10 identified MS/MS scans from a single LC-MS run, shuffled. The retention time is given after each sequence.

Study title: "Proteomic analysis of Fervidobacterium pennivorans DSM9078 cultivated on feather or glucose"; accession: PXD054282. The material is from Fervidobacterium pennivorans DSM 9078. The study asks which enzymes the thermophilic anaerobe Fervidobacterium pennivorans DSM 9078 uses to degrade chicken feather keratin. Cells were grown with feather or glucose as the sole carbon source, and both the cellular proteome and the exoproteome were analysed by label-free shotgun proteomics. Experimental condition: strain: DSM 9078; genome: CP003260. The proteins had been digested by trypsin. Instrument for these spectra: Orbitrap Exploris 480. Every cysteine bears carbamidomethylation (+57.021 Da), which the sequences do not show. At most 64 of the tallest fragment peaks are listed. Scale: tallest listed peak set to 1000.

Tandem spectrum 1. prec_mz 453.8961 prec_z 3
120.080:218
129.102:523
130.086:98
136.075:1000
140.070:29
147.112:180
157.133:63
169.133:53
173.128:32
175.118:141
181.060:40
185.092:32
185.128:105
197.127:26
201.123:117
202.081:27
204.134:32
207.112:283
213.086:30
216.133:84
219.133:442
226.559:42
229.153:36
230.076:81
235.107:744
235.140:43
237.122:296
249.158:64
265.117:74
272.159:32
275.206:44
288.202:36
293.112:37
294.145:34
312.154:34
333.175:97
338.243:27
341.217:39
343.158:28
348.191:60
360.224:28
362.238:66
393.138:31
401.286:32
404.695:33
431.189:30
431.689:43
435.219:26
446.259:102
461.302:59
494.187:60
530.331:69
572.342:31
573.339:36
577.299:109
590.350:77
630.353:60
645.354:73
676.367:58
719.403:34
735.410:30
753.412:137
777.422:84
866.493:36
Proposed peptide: TYNDIYEVSKK [0.99]
Peak assignments:
120.080:218 ?
129.102:523 y1-H2O+
130.086:98 y1-NH3+
136.075:1000 imm(Y)
140.070:29 ?
147.112:180 y1+
157.133:63 ?
169.133:53 ?
173.128:32 ?
175.118:141 ?
181.060:40 ?
185.092:32 ?
185.128:105 ?
197.127:26 ?
201.123:117 ?
202.081:27 ?
204.134:32 ?
207.112:283 ?
213.086:30 ?
216.133:84 ?
219.133:442 ?
226.559:42 ?
229.153:36 ?
230.076:81 ?
235.107:744 ?
235.140:43 ?
237.122:296 a2+
249.158:64 ?
265.117:74 b2+
272.159:32 ?
275.206:44 y2+
288.202:36 ?
293.112:37 ?
294.145:34 ?
312.154:34 ?
333.175:97 ?
338.243:27 ?
341.217:39 ?
343.158:28 int(NDI)
348.191:60 ?
360.224:28 ?
362.238:66 y3+
393.138:31 int(YND)
401.286:32 ?
404.695:33 ?
431.189:30 ?
431.689:43 ?
435.219:26 ?
446.259:102 ?
461.302:59 y4+
494.187:60 b4+
530.331:69 ?
572.342:31 y5-H2O+
573.339:36 ?
577.299:109 ?
590.350:77 y5+
630.353:60 ?
645.354:73 ?
676.367:58 ?
719.403:34 ?
735.410:30 y6-H2O+
753.412:137 y6+
777.422:84 ?
866.493:36 y7+
Recorded at 30.0 min

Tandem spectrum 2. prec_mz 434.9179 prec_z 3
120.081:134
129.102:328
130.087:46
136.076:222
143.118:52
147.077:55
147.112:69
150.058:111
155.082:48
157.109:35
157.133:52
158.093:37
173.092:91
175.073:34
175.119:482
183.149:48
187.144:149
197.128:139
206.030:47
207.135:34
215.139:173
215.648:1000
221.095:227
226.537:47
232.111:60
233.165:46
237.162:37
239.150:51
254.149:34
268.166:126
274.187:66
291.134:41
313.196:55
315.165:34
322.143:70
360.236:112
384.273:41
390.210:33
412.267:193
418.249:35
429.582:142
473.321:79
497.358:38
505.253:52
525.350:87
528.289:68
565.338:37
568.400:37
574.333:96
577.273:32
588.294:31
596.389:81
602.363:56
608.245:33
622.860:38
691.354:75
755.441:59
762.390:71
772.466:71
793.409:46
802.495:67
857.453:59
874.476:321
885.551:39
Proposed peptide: SSDKLGLELGKR [0.99]
Peak assignments:
120.081:134 ?
129.102:328 ?
130.087:46 ?
136.076:222 ?
143.118:52 ?
147.077:55 a2+
147.112:69 ?
150.058:111 ?
155.082:48 ?
157.109:35 y1-H2O+
157.133:52 ?
158.093:37 y1-NH3+
173.092:91 ?
175.073:34 b2+
175.119:482 y1+
183.149:48 ?
187.144:149 ?
197.128:139 ?
206.030:47 ?
207.135:34 ?
215.139:173 ?
215.648:1000 ?
221.095:227 ?
226.537:47 ?
232.111:60 ?
233.165:46 ?
237.162:37 y4++
239.150:51 ?
254.149:34 ?
268.166:126 ?
274.187:66 ?
291.134:41 ?
313.196:55 ?
315.165:34 ?
322.143:70 ?
360.236:112 y3+
384.273:41 ?
390.210:33 ?
412.267:193 ?
418.249:35 ?
429.582:142 ?
473.321:79 y4+
497.358:38 ?
505.253:52 ?
525.350:87 ?
528.289:68 ?
565.338:37 ?
568.400:37 ?
574.333:96 ?
577.273:32 ?
588.294:31 b6+
596.389:81 ?
602.363:56 y5+
608.245:33 ?
622.860:38 ?
691.354:75 ?
755.441:59 y7-NH3+
762.390:71 ?
772.466:71 y7+
793.409:46 ?
802.495:67 ?
857.453:59 ?
874.476:321 ?
885.551:39 y8+
Recorded at 27.8 min

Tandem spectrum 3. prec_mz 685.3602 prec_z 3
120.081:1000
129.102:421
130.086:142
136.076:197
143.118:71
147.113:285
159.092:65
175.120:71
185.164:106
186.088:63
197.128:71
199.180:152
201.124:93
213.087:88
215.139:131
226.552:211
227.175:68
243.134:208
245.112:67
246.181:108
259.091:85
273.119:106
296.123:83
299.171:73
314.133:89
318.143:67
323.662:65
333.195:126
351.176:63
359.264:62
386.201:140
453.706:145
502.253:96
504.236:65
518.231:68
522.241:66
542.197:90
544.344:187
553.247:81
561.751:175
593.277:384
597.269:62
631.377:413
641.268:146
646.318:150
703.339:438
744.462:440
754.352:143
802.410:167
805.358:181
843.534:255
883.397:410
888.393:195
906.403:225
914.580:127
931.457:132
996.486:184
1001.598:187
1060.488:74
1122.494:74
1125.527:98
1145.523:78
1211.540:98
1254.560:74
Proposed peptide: NVHGNAPDTFSAVLSGQLVK [0.99]
Peak assignments:
120.081:1000 imm(F)
129.102:421 y1-H2O+
130.086:142 y1-NH3+
136.076:197 ?
143.118:71 ?
147.113:285 y1+
159.092:65 ?
175.120:71 ?
185.164:106 ?
186.088:63 int(NA)
197.128:71 ?
199.180:152 ?
201.124:93 int(LS)
213.087:88 int(PD)
215.139:131 ?
226.552:211 ?
227.175:68 ?
243.134:208 ?
245.112:67 ?
246.181:108 y2+
259.091:85 ?
273.119:106 int(SGQ)
296.123:83 int(PDT-H2O)
299.171:73 int(GQL)
314.133:89 int(PDT)
318.143:67 ?
323.662:65 ?
333.195:126 ?
351.176:63 b3+
359.264:62 y3+
386.201:140 int(LSGQ)
453.706:145 b9++
502.253:96 ?
504.236:65 b5-H2O+
518.231:68 b10-H2O++
522.241:66 b5+
542.197:90 ?
544.344:187 y5+
553.247:81 ?
561.751:175 b11-H2O++
593.277:384 b6+
597.269:62 b12-H2O++
631.377:413 y6+
641.268:146 ?
646.318:150 ?
703.339:438 b14-H2O++
744.462:440 y7+
754.352:143 ?
802.410:167 ?
805.358:181 b8+
843.534:255 y8+
883.397:410 ?
888.393:195 b9-H2O+
906.403:225 b9+
914.580:127 ?
931.457:132 ?
996.486:184 ?
1001.598:187 y10+
1060.488:74 ?
1122.494:74 b11-H2O+
1125.527:98 ?
1145.523:78 ?
1211.540:98 b12+
1254.560:74 ?
Looks chimeric with: SMGHEVLEIEEVGPSEWK (3+, m/z 685.99): b6+ 641.268, y5+ 646.318, b7+ 754.352, y7+ 802.410, b8+ 883.397, y8+ 931.457, b9+ 996.486, y9+ 1060.488, b10+ 1125.527, b11+ 1254.560
Recorded at 72.2 min

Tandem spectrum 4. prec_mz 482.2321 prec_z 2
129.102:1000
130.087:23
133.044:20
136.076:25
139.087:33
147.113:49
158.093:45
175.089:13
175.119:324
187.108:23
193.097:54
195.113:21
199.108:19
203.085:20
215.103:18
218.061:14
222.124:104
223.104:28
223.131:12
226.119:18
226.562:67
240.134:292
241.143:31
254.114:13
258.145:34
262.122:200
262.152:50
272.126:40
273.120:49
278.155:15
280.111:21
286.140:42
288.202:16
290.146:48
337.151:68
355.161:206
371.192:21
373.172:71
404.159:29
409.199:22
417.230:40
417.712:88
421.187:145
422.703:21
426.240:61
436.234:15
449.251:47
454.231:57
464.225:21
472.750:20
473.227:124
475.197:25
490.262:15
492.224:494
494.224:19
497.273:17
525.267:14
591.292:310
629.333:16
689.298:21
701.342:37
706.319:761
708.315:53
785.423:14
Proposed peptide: EKDVAMDR [0.99]
Peak assignments:
129.102:1000 ?
130.087:23 ?
133.044:20 ?
136.076:25 ?
139.087:33 ?
147.113:49 ?
158.093:45 y1-NH3+
175.089:13 int(AM-CO)
175.119:324 y1+
187.108:23 int(DV-CO)
193.097:54 ?
195.113:21 ?
199.108:19 ?
203.085:20 int(AM)
215.103:18 int(DV)
218.061:14 ?
222.124:104 ?
223.104:28 ?
223.131:12 ?
226.119:18 ?
226.562:67 ?
240.134:292 b2-H2O+
241.143:31 ?
254.114:13 ?
258.145:34 b2+
262.122:200 ?
262.152:50 ?
272.126:40 ?
273.120:49 y2-NH3+
278.155:15 ?
280.111:21 ?
286.140:42 int(DVA)
288.202:16 ?
290.146:48 y2+
337.151:68 ?
355.161:206 b3-H2O+
371.192:21 ?
373.172:71 b3+
404.159:29 y3-NH3+
409.199:22 y7-NH3++
417.230:40 ?
417.712:88 y7++
421.187:145 y3+
422.703:21 ?
426.240:61 ?
436.234:15 ?
449.251:47 ?
454.231:57 b4-H2O+
464.225:21 ?
472.750:20 ?
473.227:124 precursor-H2O++
475.197:25 y4-NH3+
490.262:15 ?
492.224:494 y4+
494.224:19 ?
497.273:17 ?
525.267:14 b5-H2O+
591.292:310 y5+
629.333:16 ?
689.298:21 y6-NH3+
701.342:37 ?
706.319:761 y6+
708.315:53 ?
785.423:14 ?
Recorded at 14.3 min

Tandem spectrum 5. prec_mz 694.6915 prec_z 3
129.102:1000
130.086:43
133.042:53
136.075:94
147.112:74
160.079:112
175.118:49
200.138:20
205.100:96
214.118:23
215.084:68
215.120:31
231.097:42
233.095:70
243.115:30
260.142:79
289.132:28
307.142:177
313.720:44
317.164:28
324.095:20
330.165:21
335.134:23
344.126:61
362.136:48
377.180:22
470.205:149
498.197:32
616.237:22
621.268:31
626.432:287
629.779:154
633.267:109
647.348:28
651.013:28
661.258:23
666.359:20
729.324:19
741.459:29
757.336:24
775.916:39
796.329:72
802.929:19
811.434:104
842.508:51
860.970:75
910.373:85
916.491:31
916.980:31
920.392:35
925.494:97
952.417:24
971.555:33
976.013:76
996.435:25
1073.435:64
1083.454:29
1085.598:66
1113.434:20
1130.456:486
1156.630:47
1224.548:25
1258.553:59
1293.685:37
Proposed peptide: MTEVAKEHANETDPLKIR [0.99]
Peak assignments:
129.102:1000 ?
130.086:43 ?
133.042:53 ?
136.075:94 ?
147.112:74 ?
160.079:112 ?
175.118:49 y1+
200.138:20 y3-NH3++
205.100:96 a2+
214.118:23 ?
215.084:68 b2-H2O+
215.120:31 ?
231.097:42 ?
233.095:70 b2+
243.115:30 ?
260.142:79 ?
289.132:28 ?
307.142:177 ?
313.720:44 y5++
317.164:28 ?
324.095:20 ?
330.165:21 int(TEV)
335.134:23 ?
344.126:61 b3-H2O+
362.136:48 b3+
377.180:22 ?
470.205:149 ?
498.197:32 ?
616.237:22 ?
621.268:31 ?
626.432:287 y5+
629.779:154 ?
633.267:109 ?
647.348:28 y11++
651.013:28 y17+++
661.258:23 ?
666.359:20 ?
729.324:19 ?
741.459:29 y6+
757.336:24 ?
775.916:39 y13++
796.329:72 ?
802.929:19 y14-NH3++
811.434:104 y14++
842.508:51 y7+
860.970:75 y15++
910.373:85 ?
916.491:31 y16-H2O++
916.980:31 y16-NH3++
920.392:35 ?
925.494:97 y16++
952.417:24 ?
971.555:33 y8+
976.013:76 y17++
996.435:25 ?
1073.435:64 ?
1083.454:29 ?
1085.598:66 y9+
1113.434:20 ?
1130.456:486 ?
1156.630:47 y10+
1224.548:25 ?
1258.553:59 ?
1293.685:37 y11+
Recorded at 28.9 min

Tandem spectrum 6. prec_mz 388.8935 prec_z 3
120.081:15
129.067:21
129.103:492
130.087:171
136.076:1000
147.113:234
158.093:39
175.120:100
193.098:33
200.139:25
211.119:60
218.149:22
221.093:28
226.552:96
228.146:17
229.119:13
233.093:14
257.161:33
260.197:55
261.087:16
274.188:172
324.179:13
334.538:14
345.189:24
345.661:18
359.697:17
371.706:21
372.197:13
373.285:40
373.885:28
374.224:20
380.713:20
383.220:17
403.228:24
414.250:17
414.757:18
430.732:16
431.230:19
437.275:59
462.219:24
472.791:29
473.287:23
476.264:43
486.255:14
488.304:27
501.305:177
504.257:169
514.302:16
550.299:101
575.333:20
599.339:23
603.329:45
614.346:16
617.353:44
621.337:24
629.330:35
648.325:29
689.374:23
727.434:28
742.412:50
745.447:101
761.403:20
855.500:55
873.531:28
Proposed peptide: YGAKKEDLLK [0.99]
Peak assignments:
120.081:15 ?
129.067:21 int(GA)
129.103:492 y1-H2O+
130.087:171 y1-NH3+
136.076:1000 imm(Y)
147.113:234 y1+
158.093:39 ?
175.120:100 ?
193.098:33 a2+
200.139:25 int(AK)
211.119:60 ?
218.149:22 ?
221.093:28 b2+
226.552:96 ?
228.146:17 ?
229.119:13 int(DL)
233.093:14 ?
257.161:33 int(GAK)
260.197:55 y2+
261.087:16 ?
274.188:172 ?
324.179:13 ?
334.538:14 y9+++
345.189:24 ?
345.661:18 ?
359.697:17 ?
371.706:21 ?
372.197:13 ?
373.285:40 y3+
373.885:28 ?
374.224:20 ?
380.713:20 ?
383.220:17 precursor-NH3+++
403.228:24 ?
414.250:17 ?
414.757:18 ?
430.732:16 ?
431.230:19 ?
437.275:59 y7++
462.219:24 ?
472.791:29 y8++
473.287:23 ?
476.264:43 ?
486.255:14 int(KEDL)
488.304:27 y4+
501.305:177 y9++
504.257:169 ?
514.302:16 ?
550.299:101 ?
575.333:20 ?
599.339:23 y5-H2O+
603.329:45 ?
614.346:16 ?
617.353:44 y5+
621.337:24 ?
629.330:35 ?
648.325:29 ?
689.374:23 ?
727.434:28 y6-H2O+
742.412:50 ?
745.447:101 y6+
761.403:20 ?
855.500:55 ?
873.531:28 ?
Recorded at 18.9 min

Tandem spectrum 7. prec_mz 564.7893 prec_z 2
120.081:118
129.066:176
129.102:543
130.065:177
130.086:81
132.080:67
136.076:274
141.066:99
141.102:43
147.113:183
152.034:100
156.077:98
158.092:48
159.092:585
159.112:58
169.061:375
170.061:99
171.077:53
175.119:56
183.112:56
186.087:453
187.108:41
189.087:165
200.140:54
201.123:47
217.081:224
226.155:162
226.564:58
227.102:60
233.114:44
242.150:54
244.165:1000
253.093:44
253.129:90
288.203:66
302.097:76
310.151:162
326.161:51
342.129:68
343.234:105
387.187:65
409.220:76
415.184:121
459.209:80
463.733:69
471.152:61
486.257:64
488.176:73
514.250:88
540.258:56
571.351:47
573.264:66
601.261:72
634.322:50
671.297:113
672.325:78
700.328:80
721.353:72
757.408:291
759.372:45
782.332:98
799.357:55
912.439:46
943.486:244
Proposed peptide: GQWGEDIVPK [0.99]
Peak assignments:
120.081:118 ?
129.066:176 ?
129.102:543 y1-H2O+
130.065:177 ?
130.086:81 y1-NH3+
132.080:67 ?
136.076:274 ?
141.066:99 ?
141.102:43 ?
147.113:183 y1+
152.034:100 ?
156.077:98 ?
158.092:48 a2+
159.092:585 imm(W)
159.112:58 ?
169.061:375 b2-NH3+
170.061:99 ?
171.077:53 ?
175.119:56 ?
183.112:56 ?
186.087:453 b2+
187.108:41 ?
189.087:165 ?
200.140:54 ?
201.123:47 ?
217.081:224 ?
226.155:162 y2-H2O+
226.564:58 ?
227.102:60 ?
233.114:44 ?
242.150:54 ?
244.165:1000 y2+
253.093:44 ?
253.129:90 ?
288.203:66 ?
302.097:76 int(GED)
310.151:162 ?
326.161:51 ?
342.129:68 ?
343.234:105 y3+
387.187:65 ?
409.220:76 ?
415.184:121 int(GEDI)
459.209:80 ?
463.733:69 y8-NH3++
471.152:61 ?
486.257:64 ?
488.176:73 int(WGED)
514.250:88 ?
540.258:56 ?
571.351:47 ?
573.264:66 ?
601.261:72 ?
634.322:50 ?
671.297:113 ?
672.325:78 ?
700.328:80 ?
721.353:72 ?
757.408:291 y7+
759.372:45 ?
782.332:98 ?
799.357:55 ?
912.439:46 ?
943.486:244 y8+
Recorded at 54.5 min

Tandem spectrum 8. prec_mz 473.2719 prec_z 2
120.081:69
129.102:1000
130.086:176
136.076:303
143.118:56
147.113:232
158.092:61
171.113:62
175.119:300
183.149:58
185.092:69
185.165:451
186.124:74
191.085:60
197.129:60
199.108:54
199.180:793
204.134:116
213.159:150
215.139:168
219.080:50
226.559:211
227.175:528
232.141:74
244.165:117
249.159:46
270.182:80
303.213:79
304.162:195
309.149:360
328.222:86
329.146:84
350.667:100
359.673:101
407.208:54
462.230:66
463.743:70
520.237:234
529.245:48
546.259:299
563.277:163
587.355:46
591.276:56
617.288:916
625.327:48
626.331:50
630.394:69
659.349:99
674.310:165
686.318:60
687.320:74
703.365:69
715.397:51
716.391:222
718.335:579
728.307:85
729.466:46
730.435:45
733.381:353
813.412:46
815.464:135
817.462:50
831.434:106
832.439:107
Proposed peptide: IVGITGSNGK [0.99]
Peak assignments:
120.081:69 ?
129.102:1000 y1-H2O+
130.086:176 y1-NH3+
136.076:303 ?
143.118:56 ?
147.113:232 y1+
158.092:61 ?
171.113:62 ?
175.119:300 ?
183.149:58 ?
185.092:69 ?
185.165:451 a2+
186.124:74 y2-H2O+
191.085:60 ?
197.129:60 ?
199.108:54 ?
199.180:793 ?
204.134:116 y2+
213.159:150 b2+
215.139:168 ?
219.080:50 ?
226.559:211 ?
227.175:528 ?
232.141:74 ?
244.165:117 ?
249.159:46 ?
270.182:80 b3+
303.213:79 ?
304.162:195 ?
309.149:360 ?
328.222:86 ?
329.146:84 ?
350.667:100 ?
359.673:101 ?
407.208:54 ?
462.230:66 y5+
463.743:70 ?
520.237:234 ?
529.245:48 ?
546.259:299 ?
563.277:163 y6+
587.355:46 ?
591.276:56 ?
617.288:916 ?
625.327:48 ?
626.331:50 ?
630.394:69 ?
659.349:99 ?
674.310:165 ?
686.318:60 ?
687.320:74 ?
703.365:69 ?
715.397:51 ?
716.391:222 ?
718.335:579 ?
728.307:85 ?
729.466:46 ?
730.435:45 ?
733.381:353 y8+
813.412:46 ?
815.464:135 ?
817.462:50 ?
831.434:106 ?
832.439:107 ?
Recorded at 25.9 min

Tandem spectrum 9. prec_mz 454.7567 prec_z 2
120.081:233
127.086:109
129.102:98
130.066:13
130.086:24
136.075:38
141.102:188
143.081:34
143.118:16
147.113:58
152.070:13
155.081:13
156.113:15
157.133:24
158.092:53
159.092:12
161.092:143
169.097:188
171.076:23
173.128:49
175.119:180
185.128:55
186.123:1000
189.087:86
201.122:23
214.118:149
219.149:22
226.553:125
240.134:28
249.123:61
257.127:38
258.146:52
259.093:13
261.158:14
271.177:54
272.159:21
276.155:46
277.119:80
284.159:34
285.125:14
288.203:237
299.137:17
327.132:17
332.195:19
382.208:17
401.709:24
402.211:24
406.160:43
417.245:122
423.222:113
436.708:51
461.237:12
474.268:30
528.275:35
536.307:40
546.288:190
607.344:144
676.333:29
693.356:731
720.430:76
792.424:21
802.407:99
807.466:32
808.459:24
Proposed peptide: TSIAIFEK [0.99]
Peak assignments:
120.081:233 imm(F)
127.086:109 ?
129.102:98 y1-H2O+
130.066:13 ?
130.086:24 y1-NH3+
136.075:38 ?
141.102:188 ?
143.081:34 ?
143.118:16 ?
147.113:58 y1+
152.070:13 ?
155.081:13 ?
156.113:15 ?
157.133:24 ?
158.092:53 ?
159.092:12 ?
161.092:143 a2+
169.097:188 ?
171.076:23 b2-H2O+
173.128:49 ?
175.119:180 ?
185.128:55 ?
186.123:1000 ?
189.087:86 b2+
201.122:23 ?
214.118:149 ?
219.149:22 ?
226.553:125 ?
240.134:28 ?
249.123:61 ?
257.127:38 ?
258.146:52 y2-H2O+
259.093:13 ?
261.158:14 ?
271.177:54 ?
272.159:21 ?
276.155:46 y2+
277.119:80 ?
284.159:34 b3-H2O+
285.125:14 ?
288.203:237 ?
299.137:17 ?
327.132:17 ?
332.195:19 ?
382.208:17 ?
401.709:24 ?
402.211:24 ?
406.160:43 ?
417.245:122 ?
423.222:113 y3+
436.708:51 ?
461.237:12 ?
474.268:30 ?
528.275:35 ?
536.307:40 y4+
546.288:190 ?
607.344:144 y5+
676.333:29 ?
693.356:731 ?
720.430:76 y6+
792.424:21 ?
802.407:99 ?
807.466:32 y7+
808.459:24 ?
Looks chimeric with: NVFEELR (2+, m/z 453.74): y1+ 175.119, b2+ 214.118, y2+ 288.203, y3+ 417.245, y4+ 546.288, y5+ 693.356, y6+ 792.424
Recorded at 53.7 min

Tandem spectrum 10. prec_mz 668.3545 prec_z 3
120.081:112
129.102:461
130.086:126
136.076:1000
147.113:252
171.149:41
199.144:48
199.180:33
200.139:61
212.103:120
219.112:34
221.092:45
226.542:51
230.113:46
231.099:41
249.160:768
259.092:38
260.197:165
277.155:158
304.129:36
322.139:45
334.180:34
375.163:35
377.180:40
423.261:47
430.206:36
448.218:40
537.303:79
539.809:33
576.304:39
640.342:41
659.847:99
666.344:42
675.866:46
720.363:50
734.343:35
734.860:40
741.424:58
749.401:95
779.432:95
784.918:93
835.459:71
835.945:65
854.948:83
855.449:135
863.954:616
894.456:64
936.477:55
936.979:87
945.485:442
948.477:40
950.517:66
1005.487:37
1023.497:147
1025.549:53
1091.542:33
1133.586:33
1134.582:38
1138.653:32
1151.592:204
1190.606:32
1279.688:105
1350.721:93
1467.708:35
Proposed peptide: IYGTAFAKKEDLENYLK [0.99]
Peak assignments:
120.081:112 imm(F)
129.102:461 y1-H2O+
130.086:126 y1-NH3+
136.076:1000 imm(Y)
147.113:252 y1+
171.149:41 ?
199.144:48 ?
199.180:33 ?
200.139:61 int(AK)
212.103:120 int(GTA-H2O)
219.112:34 int(AF)
221.092:45 int(YG)
226.542:51 ?
230.113:46 int(GTA)
231.099:41 ?
249.160:768 a2+
259.092:38 ?
260.197:165 y2+
277.155:158 b2+
304.129:36 int(YGT-H2O)
322.139:45 int(YGT)
334.180:34 b3+
375.163:35 ?
377.180:40 int(GTAF)
423.261:47 y3+
430.206:36 ?
448.218:40 ?
537.303:79 y4+
539.809:33 ?
576.304:39 y9++
640.342:41 y10++
659.847:99 ?
666.344:42 y5+
675.866:46 y11++
720.363:50 ?
734.343:35 ?
734.860:40 ?
741.424:58 ?
749.401:95 y12++
779.432:95 y6+
784.918:93 y13++
835.459:71 ?
835.945:65 ?
854.948:83 y15-H2O++
855.449:135 y15-H2O++ isotope
863.954:616 y15++
894.456:64 y7+
936.477:55 y16-H2O++
936.979:87 y16-NH3++
945.485:442 y16++
948.477:40 ?
950.517:66 ?
1005.487:37 y8-H2O+
1023.497:147 y8+
1025.549:53 ?
1091.542:33 ?
1133.586:33 y9-H2O+
1134.582:38 y9-H2O+ isotope
1138.653:32 ?
1151.592:204 y9+
1190.606:32 ?
1279.688:105 y10+
1350.721:93 y11+
1467.708:35 ?
Recorded at 59.2 min